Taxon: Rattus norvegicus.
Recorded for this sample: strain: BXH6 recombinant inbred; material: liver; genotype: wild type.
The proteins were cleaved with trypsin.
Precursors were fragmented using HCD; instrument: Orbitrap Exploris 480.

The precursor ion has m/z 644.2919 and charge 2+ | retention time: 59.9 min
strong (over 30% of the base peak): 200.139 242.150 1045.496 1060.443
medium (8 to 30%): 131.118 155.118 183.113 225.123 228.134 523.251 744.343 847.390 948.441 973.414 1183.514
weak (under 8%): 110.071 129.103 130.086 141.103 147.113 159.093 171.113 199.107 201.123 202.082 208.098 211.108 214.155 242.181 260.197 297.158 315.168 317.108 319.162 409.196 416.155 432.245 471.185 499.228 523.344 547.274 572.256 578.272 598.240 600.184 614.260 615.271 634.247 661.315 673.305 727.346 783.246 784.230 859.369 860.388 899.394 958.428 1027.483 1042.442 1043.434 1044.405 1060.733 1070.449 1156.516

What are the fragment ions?
129.103 is y1-H2O, 130.086 is y1-NH3, 147.113 is y1, 183.113 is IS-H2O internal, 200.139 is a2, 201.123 is IS internal, 202.082 is SN internal, 211.108 is b2-NH3, 228.134 is b2, 260.197 is y2, 297.158 is b3-H2O, 315.168 is b3, 317.108 is SND internal, 409.196 is y3, 572.256 is y4, 615.271 is b6, 673.305 is y5, 744.343 is y6, 859.369 is y7, 973.414 is y8, 1042.442 is y9-H2O, 1060.443 is y9

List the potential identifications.
  NISNDATYC[Methylthio]IK: 99%